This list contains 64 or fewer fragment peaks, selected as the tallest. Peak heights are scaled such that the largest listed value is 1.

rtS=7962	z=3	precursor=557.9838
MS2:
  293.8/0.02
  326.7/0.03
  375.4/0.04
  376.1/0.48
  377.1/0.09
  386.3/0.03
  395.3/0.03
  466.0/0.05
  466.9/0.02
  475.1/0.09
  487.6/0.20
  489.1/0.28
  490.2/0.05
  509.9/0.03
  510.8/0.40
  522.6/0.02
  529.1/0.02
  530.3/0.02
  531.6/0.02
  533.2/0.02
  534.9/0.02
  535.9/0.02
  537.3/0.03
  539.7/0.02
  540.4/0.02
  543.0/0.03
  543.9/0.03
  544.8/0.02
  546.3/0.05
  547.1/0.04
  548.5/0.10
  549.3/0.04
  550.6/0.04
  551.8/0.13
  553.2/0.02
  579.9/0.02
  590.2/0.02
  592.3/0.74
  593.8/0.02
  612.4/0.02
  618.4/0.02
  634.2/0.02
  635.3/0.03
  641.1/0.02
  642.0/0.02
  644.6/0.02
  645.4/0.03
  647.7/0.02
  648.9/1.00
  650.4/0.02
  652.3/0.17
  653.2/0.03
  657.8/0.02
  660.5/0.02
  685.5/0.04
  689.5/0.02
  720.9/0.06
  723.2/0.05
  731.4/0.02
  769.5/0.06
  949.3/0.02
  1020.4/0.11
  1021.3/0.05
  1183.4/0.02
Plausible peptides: {"(+229.16)-FLGDASEAYLK(+229.16)": "99%"}
Modified residues: a TMT 6/10/11-plex tag on the N-terminus and a TMT 6/10/11-plex tag on K11 | Elemental formula: C72[13C]8H124N14[15N]2O22 | Theoretical neutral mass: 1670.9285 Da | Mass error: +0.6 ppm | Order not fixed by the main ion series: F1-E7
What each peak is:
326.7,y3^2+
376.1,y1
475.1,b7^2+
489.1,y2
510.8,b8^2+
551.8,precursor-H2O^3+
592.3,b9^2+
635.3,y3-NH3
648.9,b10^2+
652.3,y3
653.2,y3 isotope
949.3,b7
1020.4,b8
1021.3,b8 isotope
1183.4,b9

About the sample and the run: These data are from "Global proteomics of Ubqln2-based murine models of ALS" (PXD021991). Organisms in this study: Homo sapiens and Mus musculus. Sample details: material: hippocampus; tmt channels: Ubqln2 knockout and wild type littermates mixed; method: TMT10-plex SPS-MS3, Orbitrap Fusion; fraction: 11. Protease: trypsin. Acquired with CID fragmentation. Low-resolution MS/MS; allow 0.5 m/z on fragment masses.